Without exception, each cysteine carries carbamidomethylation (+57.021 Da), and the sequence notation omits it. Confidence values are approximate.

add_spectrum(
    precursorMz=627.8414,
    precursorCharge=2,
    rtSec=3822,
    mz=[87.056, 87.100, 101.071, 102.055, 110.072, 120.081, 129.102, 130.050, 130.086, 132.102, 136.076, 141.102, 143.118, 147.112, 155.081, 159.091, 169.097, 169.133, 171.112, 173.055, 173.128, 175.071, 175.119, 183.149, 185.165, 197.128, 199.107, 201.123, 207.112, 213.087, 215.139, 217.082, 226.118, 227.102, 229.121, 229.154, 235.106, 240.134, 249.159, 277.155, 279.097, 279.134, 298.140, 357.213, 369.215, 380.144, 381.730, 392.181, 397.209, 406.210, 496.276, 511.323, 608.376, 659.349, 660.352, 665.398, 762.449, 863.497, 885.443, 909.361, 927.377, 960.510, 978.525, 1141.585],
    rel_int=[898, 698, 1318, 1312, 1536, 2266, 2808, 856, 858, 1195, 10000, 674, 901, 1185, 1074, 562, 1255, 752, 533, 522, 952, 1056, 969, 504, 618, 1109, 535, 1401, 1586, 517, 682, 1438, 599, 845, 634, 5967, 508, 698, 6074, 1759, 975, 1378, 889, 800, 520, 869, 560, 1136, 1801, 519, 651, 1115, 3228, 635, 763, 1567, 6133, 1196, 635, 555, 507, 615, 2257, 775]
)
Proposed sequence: IYDTPGPPGPIK - 99%
Modified residues: none; Molecular formula: C59H91N13O17; Theoretical neutral mass: 1253.6656 Da; Precursor error: +2.1 ppm; Share of listed intensity explained: 53%; Protein match: Titin isoform X1 (ttn.1, A0AC58GHJ4); Organism: Danio rerio; Order taken from the database: P8-I11
Annotated peaks: 147.112 = y1; 511.323 = y5; 608.376 = y6; 665.398 = y7; 762.449 = y8; 381.730 = y8++; 863.497 = y9; 978.525 = y10; 1141.585 = y11; 277.155 = b2; 392.181 = b3; 129.102 = y1-H2O; 130.086 = y1-NH3; 960.510 = y10-H2O; 249.159 = a2; 155.081 = int. PG; 171.112 = int. TP-CO; 199.107 = int. TP; 217.082 = int. DT; 279.097 = int. YD; 380.144 = int. YDT; 406.210 = int. PGPPG; 136.076 = immonium Y

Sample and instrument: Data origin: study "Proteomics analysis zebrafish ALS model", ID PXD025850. The sample was taken from Danio rerio. Conditions of this sample: material: whole larvae; time: 6 days post fertilization. The peptides come from proteins digested with trypsin. Mass spectrometer used: Q Exactive.